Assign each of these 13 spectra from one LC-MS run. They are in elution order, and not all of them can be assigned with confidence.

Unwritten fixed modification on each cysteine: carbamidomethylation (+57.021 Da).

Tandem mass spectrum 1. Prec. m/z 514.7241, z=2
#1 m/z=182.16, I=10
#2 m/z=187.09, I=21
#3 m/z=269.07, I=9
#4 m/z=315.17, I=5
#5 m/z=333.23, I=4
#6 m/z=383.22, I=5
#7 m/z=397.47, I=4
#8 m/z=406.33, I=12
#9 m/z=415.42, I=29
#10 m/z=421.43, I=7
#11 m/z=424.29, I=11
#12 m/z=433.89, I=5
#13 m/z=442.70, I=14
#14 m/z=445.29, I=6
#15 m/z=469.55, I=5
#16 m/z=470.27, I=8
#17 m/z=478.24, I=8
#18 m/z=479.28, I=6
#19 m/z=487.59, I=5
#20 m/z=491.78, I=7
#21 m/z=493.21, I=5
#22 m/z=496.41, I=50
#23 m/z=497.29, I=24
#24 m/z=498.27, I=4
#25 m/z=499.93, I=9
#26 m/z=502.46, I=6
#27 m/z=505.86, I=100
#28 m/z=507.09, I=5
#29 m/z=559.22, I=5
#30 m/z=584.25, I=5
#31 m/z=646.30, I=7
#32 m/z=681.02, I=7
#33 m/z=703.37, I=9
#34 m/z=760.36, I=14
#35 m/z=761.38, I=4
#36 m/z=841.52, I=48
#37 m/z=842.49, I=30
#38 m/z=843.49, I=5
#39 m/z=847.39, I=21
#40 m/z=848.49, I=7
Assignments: y1 (182.16) | y2 (269.07) | y4 (383.22) | b11 2+ (424.29) | y10 2+ (442.70) | b5 (445.29) | y5 (470.27) | parent-H2O 2+ (505.86) | b7 (559.22) | y7 (584.25) | b8 (646.30) | b9 (703.37) | b10 (760.36) | b10 isotope (761.38) | b11 (847.39) | b11 isotope (848.49)
Candidate sequences:
  GSGSRGGSGGSY, confident
PTMs: none; Molecular formula: C39H61N15O18; Mass error: +1.7 ppm; Precursor neutral mass: 1027.434 Da; Stretches of unproven order: G1-S2, G3-R5

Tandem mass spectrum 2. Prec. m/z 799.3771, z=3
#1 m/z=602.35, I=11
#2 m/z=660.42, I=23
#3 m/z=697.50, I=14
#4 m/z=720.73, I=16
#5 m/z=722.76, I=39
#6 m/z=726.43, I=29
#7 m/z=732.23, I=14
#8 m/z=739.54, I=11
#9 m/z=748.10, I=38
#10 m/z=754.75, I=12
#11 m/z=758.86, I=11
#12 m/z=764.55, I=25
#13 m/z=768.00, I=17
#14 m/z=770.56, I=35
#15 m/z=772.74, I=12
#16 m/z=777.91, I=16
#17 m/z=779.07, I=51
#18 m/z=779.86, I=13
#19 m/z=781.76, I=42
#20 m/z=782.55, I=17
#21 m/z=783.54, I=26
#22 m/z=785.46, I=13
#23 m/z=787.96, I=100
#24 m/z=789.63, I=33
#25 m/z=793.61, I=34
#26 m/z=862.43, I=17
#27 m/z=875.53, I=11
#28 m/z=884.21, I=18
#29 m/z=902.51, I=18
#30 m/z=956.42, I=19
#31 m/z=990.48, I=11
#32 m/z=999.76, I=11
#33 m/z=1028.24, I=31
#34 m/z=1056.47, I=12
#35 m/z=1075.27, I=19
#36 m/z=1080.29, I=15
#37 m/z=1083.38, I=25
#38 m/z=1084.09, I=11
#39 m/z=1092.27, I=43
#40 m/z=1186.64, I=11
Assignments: y12 2+ or a7 (602.35) | b23 3+ (732.23) | y15 2+ (748.10) | b24 3+ (764.55) | b16 2+ (768.00) | parent-H2O 3+ (793.61) | y9 (862.43) | y18 2+ (884.21) | b10 (902.51) | y20 2+ (956.42) | y21 2+ (999.76) | y22 2+ (1028.24) | b12 (1056.47) | y23 2+ (1092.27)
Candidate sequences:
  GRQGSGSGQSPGHGQRGSGSRQSPS, probable
PTMs: none; Molecular formula: C91H150N40O37; Mass error: +0.4 ppm; Precursor neutral mass: 2395.109 Da; Stretches of unproven order: G1-R2, G6-S7, G8-S10, P11-G12, H13-R16, G17-S23

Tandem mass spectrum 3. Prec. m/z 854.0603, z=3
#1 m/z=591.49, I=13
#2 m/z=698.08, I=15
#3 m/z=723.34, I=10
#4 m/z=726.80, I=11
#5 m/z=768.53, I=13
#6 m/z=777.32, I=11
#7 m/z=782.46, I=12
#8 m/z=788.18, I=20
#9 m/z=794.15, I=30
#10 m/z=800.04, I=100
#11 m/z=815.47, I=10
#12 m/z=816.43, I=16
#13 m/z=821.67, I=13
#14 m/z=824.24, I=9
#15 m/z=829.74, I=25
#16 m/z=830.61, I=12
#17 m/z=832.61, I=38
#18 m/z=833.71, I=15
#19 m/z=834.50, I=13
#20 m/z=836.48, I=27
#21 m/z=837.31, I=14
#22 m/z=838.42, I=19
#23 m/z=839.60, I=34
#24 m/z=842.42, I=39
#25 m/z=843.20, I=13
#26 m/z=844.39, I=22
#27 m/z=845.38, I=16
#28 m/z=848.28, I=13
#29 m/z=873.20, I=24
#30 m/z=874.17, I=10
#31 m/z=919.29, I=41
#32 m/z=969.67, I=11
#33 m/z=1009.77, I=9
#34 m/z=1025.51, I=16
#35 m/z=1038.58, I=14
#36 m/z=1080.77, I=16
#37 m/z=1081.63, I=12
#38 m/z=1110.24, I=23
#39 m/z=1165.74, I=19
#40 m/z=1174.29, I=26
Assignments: y11 2+ (591.49) | b16 2+ (768.53) | b25 3+ (794.15) | b9 (815.47) | y7 (824.24) | parent-H2O 3+ (848.28) | y20 2+ (1009.77) | y10 (1025.51) | y23 2+ (1110.24) | y24 2+ (1174.29)
Candidate sequences:
  GRQGSGSGQSPGHGQ[Deamidated]RGSGSRQSPSY, possible
  GRQGSGSGQ[Deamidated]SPGHGQRGSGSRQSPSY, unlikely
  GRQGSGSGQSPGHGQRGSGSRQ[Deamidated]SPSY, unlikely
  GRQ[Deamidated]GSGSGQSPGHGQRGSGSRQSPSY, unlikely
Positional isomers that this scan does not fully resolve.
Precursor neutral mass: 2559.159 Da

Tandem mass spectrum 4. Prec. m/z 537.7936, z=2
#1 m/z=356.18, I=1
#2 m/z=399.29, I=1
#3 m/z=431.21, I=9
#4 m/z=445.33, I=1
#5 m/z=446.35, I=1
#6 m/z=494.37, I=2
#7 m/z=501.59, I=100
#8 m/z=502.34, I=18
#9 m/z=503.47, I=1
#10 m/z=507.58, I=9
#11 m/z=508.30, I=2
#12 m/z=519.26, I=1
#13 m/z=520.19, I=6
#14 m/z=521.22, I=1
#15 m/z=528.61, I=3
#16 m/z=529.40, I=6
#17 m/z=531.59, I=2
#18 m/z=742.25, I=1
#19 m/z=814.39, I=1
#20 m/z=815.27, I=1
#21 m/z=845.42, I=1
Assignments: parent-H2O 2+ (528.61)
Candidate sequences:
  KTIDDLKNQ, possible
Precursor neutral mass: 1073.573 Da

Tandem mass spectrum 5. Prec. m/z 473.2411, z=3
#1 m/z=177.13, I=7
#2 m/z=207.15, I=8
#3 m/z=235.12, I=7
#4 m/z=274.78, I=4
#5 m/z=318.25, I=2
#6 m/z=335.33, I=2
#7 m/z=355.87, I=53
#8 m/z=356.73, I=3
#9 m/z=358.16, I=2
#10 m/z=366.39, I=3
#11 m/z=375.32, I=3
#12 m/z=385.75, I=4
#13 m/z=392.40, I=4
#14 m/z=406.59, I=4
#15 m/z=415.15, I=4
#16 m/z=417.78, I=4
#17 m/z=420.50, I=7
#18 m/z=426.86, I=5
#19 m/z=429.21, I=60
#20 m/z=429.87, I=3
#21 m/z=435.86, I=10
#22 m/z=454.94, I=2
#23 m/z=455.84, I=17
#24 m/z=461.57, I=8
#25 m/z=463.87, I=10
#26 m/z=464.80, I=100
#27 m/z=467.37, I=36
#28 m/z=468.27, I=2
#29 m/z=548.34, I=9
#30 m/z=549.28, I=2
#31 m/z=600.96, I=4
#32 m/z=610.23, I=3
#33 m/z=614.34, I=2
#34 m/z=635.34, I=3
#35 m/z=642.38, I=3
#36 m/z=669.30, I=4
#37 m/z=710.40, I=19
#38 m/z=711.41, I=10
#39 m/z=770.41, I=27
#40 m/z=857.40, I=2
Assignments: y4 2+ (274.78) | b7 2+ (335.33) | y6 2+ (375.32) | b8 2+ (392.40) | b9 2+ (435.86) | parent-H2O 3+ (467.37) | y4 (548.34) | y4 isotope (549.28) | y5 (635.34) | b7 (669.30)
Candidate sequences:
  AKDPDAANSPIRY, likely
Precursor neutral mass: 1416.701 Da

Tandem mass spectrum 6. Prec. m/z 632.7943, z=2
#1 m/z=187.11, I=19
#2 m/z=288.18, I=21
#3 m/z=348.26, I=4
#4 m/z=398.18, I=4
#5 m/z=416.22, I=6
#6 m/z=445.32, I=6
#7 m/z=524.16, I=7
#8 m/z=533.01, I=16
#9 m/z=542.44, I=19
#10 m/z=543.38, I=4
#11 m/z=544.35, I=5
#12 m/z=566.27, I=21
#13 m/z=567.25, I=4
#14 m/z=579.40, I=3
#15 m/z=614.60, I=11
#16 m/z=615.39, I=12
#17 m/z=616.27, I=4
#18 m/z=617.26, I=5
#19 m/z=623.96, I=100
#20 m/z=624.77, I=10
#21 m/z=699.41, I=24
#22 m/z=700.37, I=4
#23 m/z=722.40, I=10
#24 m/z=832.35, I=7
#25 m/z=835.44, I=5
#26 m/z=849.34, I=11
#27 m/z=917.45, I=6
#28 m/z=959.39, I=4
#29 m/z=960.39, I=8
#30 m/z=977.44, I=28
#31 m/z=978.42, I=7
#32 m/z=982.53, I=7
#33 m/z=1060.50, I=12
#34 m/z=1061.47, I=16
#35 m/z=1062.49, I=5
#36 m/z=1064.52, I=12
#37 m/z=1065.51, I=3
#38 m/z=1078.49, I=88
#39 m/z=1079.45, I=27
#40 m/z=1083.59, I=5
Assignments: y2 (187.11) | y3 (288.18) | b3 (348.26) | y5-H2O (398.18) | y5 (416.22) | b4-H2O (445.32) | y6 (544.35) | b6-NH3 (617.26) | parent-H2O 2+ (623.96) | b8-NH3 (832.35) | b8 (849.34) | y10 (917.45) | b10-H2O (959.39) | b10-NH3 (960.39) | b10 (977.44) | b10 isotope (978.42) | b11-H2O (1060.50) | b11-NH3 (1061.47) | b11-NH3 isotope (1062.49) | b11 (1078.49) | b11 isotope (1079.45)
Candidate sequences:
  LFSDGNSQGATPA, probable
PTMs: none; Molecular formula: C53H81N15O21; Mass error: +0.7 ppm; Precursor neutral mass: 1263.574 Da; Stretches of unproven order: L1-S3, D4-S7, G9-A10, P12-A13

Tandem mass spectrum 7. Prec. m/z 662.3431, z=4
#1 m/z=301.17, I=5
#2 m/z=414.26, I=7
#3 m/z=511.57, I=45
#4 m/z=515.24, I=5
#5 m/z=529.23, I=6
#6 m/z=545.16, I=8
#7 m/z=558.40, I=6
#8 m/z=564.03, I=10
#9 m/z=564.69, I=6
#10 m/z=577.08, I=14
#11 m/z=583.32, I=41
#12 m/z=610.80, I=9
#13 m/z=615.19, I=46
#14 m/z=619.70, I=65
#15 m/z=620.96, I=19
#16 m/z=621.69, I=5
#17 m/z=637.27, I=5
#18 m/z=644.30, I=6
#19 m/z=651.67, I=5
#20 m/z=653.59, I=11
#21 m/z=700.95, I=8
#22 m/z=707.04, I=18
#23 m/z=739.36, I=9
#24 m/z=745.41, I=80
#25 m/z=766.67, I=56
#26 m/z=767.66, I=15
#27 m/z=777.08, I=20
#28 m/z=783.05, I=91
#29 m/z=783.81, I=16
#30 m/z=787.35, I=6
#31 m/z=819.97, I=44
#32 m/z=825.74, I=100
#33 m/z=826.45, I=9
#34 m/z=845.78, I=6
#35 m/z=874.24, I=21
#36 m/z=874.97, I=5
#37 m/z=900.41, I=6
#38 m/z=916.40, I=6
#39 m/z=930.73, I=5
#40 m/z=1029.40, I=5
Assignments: b3 (301.17) | b4 (414.26) | y14 3+ (511.57) | b5 (529.23) | y15 3+ (545.16) | y16 3+ (564.03) | y17-H2O 3+ (577.08) | y17 3+ (583.32) | y18 3+ (620.96) | y20 3+ (707.04) | y21 3+ (745.41) | y14 2+ (766.67) | y22-H2O 3+ or y22-NH3 3+ (777.08) | y22 3+ (783.05) | b7 (787.35) | y23 3+ (825.74) | y16 2+ (845.78) | y17 2+ (874.24) | b8 (900.41) | y18 2+ (930.73)
Candidate sequences:
  TAQLDEELGGTPVQSRVVQGKEPAH, probable
PTMs: none; Molecular formula: C112H184N34O40; Mass error: +0.9 ppm; Precursor neutral mass: 2645.343 Da; Stretches of unproven order: T1-A2, P12-H25

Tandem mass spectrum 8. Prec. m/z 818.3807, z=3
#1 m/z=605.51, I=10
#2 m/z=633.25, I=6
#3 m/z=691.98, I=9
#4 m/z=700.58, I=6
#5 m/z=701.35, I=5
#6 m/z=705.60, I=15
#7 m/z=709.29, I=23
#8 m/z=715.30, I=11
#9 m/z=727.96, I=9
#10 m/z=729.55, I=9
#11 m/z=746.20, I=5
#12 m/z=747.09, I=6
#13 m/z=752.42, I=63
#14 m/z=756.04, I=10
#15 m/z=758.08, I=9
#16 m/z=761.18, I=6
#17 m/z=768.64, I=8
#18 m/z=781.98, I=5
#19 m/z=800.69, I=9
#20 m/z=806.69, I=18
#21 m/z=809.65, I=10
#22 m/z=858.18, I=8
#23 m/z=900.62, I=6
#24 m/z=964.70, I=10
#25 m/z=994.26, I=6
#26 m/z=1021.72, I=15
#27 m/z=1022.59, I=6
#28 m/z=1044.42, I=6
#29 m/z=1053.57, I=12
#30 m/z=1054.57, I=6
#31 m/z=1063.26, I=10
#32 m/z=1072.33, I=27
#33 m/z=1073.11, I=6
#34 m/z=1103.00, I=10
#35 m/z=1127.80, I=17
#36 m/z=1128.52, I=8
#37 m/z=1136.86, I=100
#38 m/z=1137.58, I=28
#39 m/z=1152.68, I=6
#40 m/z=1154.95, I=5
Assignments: b10 2+ (605.51) | y11-H2O 2+ (691.98) | b12 2+ (705.60) | b13 2+ (756.04) | b15 2+ (900.62) | b16 2+ (964.70) | b17 2+ (1021.72) | y8 (1044.42) | b9 (1053.57) | b9 isotope (1054.57) | b18 2+ (1072.33) | b19 2+ (1136.86)
Candidate sequences:
  ALEEQLQQIRAETECQNTEY, probable
PTMs: only the fixed ones; Molecular formula: C101H161N29O40S; Mass error: +1.1 ppm; Precursor neutral mass: 2452.120 Da; Stretches of unproven order: A1-I9, A11-E12, E14-C15

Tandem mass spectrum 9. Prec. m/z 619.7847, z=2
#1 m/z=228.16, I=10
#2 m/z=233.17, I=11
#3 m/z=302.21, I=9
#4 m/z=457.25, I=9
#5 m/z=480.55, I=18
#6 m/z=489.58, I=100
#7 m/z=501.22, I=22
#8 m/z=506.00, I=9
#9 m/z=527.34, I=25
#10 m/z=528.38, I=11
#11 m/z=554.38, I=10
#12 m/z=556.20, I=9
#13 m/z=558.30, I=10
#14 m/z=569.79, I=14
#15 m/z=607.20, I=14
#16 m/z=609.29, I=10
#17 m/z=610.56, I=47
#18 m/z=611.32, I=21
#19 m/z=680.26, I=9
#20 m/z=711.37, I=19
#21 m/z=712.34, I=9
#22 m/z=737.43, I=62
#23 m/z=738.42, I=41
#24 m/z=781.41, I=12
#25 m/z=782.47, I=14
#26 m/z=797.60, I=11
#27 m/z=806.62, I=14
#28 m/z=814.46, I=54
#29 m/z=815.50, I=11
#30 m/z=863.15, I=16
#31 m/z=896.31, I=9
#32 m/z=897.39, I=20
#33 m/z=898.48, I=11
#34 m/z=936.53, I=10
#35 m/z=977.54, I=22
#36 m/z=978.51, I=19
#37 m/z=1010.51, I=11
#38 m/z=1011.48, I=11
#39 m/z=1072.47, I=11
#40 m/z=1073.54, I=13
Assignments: b4 (457.25) | b5 (558.30) | y5 (609.29) | parent-H2O 2+ (610.56) | y6 (680.26) | y7 (781.41) | b8 (814.46) | b8 isotope (815.50) | y8 (896.31) | b10 (1072.47)
Candidate sequences:
  DILDTAGQEEF with an M+1 precursor, confident
PTMs: none; Molecular formula: C53H80N12O22; Precursor neutral mass: 1237.555 Da (M+1 peak); Stretches of unproven order: D1-L3, G7-Q8

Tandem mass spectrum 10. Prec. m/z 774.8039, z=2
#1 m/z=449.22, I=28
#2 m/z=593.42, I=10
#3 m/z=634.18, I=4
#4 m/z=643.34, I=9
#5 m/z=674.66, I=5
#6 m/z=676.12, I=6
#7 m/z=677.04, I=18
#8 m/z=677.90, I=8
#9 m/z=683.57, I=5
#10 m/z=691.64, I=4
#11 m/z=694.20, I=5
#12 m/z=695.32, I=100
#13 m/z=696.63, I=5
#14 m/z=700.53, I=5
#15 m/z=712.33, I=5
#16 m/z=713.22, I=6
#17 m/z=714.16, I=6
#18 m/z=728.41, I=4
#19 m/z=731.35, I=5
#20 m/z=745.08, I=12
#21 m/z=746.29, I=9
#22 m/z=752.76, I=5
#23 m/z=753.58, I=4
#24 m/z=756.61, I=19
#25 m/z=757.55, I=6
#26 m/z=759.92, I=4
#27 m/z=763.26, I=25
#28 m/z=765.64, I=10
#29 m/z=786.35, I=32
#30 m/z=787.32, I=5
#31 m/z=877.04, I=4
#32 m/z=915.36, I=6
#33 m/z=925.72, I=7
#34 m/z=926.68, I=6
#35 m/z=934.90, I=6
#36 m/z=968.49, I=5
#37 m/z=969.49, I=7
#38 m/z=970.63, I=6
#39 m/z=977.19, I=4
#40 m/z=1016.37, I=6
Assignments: b6 (634.18) | b7-H2O (745.08) | b7 (763.26) | parent-H2O 2+ (765.64) | y6 (786.35) | y6 isotope (787.32) | y7 (915.36) | y8 (1016.37)
Candidate sequences:
  NMDATTEPCTDFF, probable
PTMs: only the fixed ones; Molecular formula: C65H93N15O25S2; Mass error: +1.5 ppm; Precursor neutral mass: 1547.593 Da; Stretches of unproven order: N1-T5, P8-F13

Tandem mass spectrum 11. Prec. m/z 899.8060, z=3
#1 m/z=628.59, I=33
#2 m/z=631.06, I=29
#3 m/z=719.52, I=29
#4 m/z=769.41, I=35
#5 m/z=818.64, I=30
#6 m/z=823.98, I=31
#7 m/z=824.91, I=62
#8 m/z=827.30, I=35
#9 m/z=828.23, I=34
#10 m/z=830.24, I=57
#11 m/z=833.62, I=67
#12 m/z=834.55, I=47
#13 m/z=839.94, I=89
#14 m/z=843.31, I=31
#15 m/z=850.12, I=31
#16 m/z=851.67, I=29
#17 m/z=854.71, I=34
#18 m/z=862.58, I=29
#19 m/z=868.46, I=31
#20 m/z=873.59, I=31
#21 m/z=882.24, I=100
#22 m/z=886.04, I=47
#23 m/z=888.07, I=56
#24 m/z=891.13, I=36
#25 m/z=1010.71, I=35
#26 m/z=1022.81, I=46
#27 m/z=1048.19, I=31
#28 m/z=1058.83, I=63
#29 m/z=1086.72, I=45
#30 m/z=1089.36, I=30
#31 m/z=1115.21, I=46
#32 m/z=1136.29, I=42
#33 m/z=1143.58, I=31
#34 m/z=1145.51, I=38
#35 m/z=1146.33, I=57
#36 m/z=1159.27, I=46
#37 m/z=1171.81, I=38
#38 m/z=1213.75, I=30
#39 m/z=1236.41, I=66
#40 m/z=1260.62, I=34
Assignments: b11 2+ (631.06) | y13 2+ (719.52) | y22-H2O 3+ (818.64) | y23 3+ (862.58) | y18 2+ (1022.81) | b19 2+ (1058.83) | y19 2+ (1086.72) | y20 2+ (1136.29) | b10 (1145.51) | y22 2+ (1236.41) | b11 (1260.62)
Candidate sequences:
  IIAEVKAQYEDIAQKSKAEAESLY, probable
PTMs: none; Molecular formula: C120H193N29O41; Mass error: +2.0 ppm; Precursor neutral mass: 2696.396 Da; Stretches of unproven order: A3-E4, A7-E10, I12-E19, A20-Y24

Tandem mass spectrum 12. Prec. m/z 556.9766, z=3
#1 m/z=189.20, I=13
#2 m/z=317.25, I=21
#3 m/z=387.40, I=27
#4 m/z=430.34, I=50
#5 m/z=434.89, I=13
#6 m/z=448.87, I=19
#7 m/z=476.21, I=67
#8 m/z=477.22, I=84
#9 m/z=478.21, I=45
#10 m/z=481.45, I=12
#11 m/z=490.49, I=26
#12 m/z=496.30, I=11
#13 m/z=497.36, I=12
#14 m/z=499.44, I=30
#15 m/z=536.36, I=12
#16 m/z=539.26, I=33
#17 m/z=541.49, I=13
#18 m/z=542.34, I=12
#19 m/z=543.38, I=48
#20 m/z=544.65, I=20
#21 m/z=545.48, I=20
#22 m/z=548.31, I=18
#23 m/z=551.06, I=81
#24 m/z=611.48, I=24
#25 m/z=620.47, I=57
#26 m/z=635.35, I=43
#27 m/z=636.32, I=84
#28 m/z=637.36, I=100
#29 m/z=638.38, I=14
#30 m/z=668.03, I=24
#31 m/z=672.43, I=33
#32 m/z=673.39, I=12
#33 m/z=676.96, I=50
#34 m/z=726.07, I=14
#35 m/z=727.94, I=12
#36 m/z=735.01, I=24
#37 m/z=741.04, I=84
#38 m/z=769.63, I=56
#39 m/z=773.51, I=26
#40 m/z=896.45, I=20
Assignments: y2 (189.20) | y3 (317.25) | y7 2+ (387.40) | y4 (430.34) | y8-H2O 2+ (434.89) | b9 2+ (448.87) | b10-H2O 2+ or y14 3+ (490.49) | b10 2+ (499.44) | y5 (543.38) | parent-H2O 3+ (551.06) | b12-H2O 2+ (611.48) | b12 2+ (620.47) | b13-H2O 2+ (668.03) | y6 (672.43) | y6 isotope (673.39) | b13 2+ (676.96) | y14-H2O 2+ (726.07) | y14 2+ (735.01) | b14 2+ (741.04) | b15 2+ (769.63) | y7 (773.51) | b9 (896.45)
Candidate sequences:
  SLGAHN[Deamidated]TTLTEILKGL, probable
PTMs: deamidation on N6; Molecular formula: C73H125N19O25; Mass error: -0.9 ppm; Precursor neutral mass: 1667.908 Da; Stretches of unproven order: S1-L2, G3-L9

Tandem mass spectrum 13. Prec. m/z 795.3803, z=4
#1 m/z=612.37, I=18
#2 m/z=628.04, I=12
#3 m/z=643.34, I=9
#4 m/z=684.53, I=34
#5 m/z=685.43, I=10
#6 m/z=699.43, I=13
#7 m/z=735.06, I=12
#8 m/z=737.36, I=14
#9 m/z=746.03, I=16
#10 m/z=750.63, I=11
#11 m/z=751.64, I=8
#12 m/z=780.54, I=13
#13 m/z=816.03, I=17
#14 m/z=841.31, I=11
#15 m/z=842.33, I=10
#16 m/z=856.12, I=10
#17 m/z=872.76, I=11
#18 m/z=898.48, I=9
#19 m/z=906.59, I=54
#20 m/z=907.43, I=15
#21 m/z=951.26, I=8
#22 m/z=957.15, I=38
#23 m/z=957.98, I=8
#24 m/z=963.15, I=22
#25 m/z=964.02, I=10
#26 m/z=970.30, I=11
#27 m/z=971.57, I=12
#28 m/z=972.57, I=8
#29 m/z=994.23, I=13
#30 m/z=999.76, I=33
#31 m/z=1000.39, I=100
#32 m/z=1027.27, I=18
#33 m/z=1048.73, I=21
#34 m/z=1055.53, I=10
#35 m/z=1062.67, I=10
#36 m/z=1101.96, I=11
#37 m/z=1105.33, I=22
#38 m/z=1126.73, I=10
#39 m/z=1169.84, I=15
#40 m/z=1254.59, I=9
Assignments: b5 (612.37) | b12 2+ (684.53) | b6 (699.43) | b13 2+ (735.06) | y6 (841.31) | y13 2+ (856.12) | y14 2+ (906.59) | y15 2+ (963.15) | y7 (970.30) | y16 2+ (1027.27) | b18 2+ (1048.73) | b9 (1055.53) | y17 2+ (1062.67) | b19 2+ (1105.33) | b10 (1126.73) | b20 2+ (1169.84) | b11 (1254.59)
Candidate sequences:
  IQEQISNLEAQITDVRQEIECQNQEY, probable
PTMs: only the fixed ones; Molecular formula: C132H212N38O51S; Mass error: +1.1 ppm; Precursor neutral mass: 3177.492 Da; Stretches of unproven order: I1-I5, N7-E9, D14-E18, C21-Y26

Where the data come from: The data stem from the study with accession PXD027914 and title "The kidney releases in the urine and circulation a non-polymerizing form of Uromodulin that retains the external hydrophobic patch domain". Derived from Homo sapiens. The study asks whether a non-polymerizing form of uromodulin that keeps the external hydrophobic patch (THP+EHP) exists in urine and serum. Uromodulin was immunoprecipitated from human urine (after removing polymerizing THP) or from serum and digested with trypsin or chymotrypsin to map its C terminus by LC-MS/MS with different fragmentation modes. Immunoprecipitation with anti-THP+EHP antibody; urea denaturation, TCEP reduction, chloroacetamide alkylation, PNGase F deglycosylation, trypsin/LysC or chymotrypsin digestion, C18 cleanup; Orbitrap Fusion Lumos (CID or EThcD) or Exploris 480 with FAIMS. The sample: method: Orbitrap Fusion Lumos, chymotrypsin digest, CID. Protein cleavage by chymotrypsin. For these spectra the fragmentation method was CID. Expect fragment mass errors of up to 0.5 m/z.